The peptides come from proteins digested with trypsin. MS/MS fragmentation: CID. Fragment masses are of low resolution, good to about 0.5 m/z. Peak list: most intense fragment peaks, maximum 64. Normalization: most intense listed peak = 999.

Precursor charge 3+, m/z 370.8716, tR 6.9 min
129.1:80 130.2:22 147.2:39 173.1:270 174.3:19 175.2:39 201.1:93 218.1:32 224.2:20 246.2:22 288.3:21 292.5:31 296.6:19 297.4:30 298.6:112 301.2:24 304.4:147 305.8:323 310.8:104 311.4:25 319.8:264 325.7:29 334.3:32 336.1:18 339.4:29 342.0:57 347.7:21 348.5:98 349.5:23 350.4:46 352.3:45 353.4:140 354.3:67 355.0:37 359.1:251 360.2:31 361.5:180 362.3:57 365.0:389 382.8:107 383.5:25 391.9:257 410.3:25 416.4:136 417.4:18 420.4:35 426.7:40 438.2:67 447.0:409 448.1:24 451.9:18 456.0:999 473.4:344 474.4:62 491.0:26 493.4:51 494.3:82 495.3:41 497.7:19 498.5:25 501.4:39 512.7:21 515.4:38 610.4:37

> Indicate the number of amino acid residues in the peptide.
11 amino acid residues.

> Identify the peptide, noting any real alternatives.
SLKGDHGGALR, confident, 99%

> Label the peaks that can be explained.
- 173.1: a2
- 175.2: y1
- 201.1: b2
- 288.3: y2
- 301.2: a3
- 304.4: y9+++
- 305.8: y6++
- 310.8: b6-H2O++
- 319.8: b6++
- 348.5: b7++
- 359.1: y3
- 360.2: y3 iso1
- 365.0: prec-H2O+++
- 382.8: y8-H2O++
- 391.9: y8++
- 416.4: y4
- 417.4: y4 iso1
- 456.0: y9++
- 473.4: y5
- 474.4: y5 iso1
- 501.4: b5
- 610.4: y6